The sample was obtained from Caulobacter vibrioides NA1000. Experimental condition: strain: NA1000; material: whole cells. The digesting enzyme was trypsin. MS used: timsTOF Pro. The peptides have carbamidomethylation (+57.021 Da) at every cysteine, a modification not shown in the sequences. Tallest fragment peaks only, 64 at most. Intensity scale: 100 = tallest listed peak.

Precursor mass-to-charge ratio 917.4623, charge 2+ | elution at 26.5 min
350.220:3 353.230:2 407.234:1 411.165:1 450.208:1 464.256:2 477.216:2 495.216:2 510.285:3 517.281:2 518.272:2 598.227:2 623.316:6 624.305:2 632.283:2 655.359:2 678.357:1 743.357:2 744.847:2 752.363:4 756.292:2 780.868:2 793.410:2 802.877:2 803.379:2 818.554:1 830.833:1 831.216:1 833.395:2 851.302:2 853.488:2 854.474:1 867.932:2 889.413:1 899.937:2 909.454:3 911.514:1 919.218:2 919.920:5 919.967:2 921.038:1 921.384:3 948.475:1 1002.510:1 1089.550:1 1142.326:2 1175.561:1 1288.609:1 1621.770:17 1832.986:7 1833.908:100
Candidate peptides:
1) VIHGTDEHISLDNVER, 0.99
Monoisotopic mass: 1832.9017 Da
Mass error: +4.6 ppm
Matched intensity: 21%
Cleavages seen: 10 of 15
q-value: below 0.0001
Source protein: Carboxypeptidase S (CCNA_00773, A0A0H3C6J6)
Location: 462-477
Taxon: Caulobacter vibrioides
Peak identities:
mz,ion
517.28,y4
1621.77,y14
867.93,y15²⁺ +I
350.22,b3 +VIH
407.23,b4 +G
623.32,b6 +TD
752.36,b7 +E
889.41,b8 +H
1002.51,b9 +I
1089.55,b10 +S
464.26,y8-H2O²⁺
802.88,y14-NH3²⁺
803.38,y14-NH3²⁺ 13C